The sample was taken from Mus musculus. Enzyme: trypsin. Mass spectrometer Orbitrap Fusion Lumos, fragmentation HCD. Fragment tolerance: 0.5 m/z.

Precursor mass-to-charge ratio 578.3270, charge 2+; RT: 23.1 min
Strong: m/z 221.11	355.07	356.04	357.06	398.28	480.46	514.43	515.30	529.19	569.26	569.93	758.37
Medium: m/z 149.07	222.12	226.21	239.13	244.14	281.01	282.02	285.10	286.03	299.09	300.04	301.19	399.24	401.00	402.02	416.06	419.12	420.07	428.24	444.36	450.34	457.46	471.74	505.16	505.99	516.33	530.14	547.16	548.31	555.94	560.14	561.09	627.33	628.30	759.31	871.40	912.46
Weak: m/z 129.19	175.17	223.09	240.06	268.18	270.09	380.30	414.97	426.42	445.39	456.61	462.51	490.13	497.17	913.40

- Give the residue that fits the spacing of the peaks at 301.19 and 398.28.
  Difference 97.09, in line with proline (P) (residue mass 97.05).

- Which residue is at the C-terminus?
  Lysine [K].

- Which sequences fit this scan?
  KREDTKPGPK (very strong)

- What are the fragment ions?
  y2+ (244.14); y3+ (301.19); y4+ (398.28); y6+ (627.33); y8+ (871.40); y9++ (514.43); b2+ (285.10); b4+ (529.19); b6+ (758.37); b8+ (912.46); y2-H2O+ (226.21); b2-NH3+ (268.18); parent-H2O++ (569.26); y4+ M+1 (399.24); b4+ M+1 (530.14); y6+ M+1 (628.30); b6+ M+1 (759.31); b8+ M+1 (913.40)

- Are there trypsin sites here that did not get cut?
  Number missed: 2, directly after K1 and R2.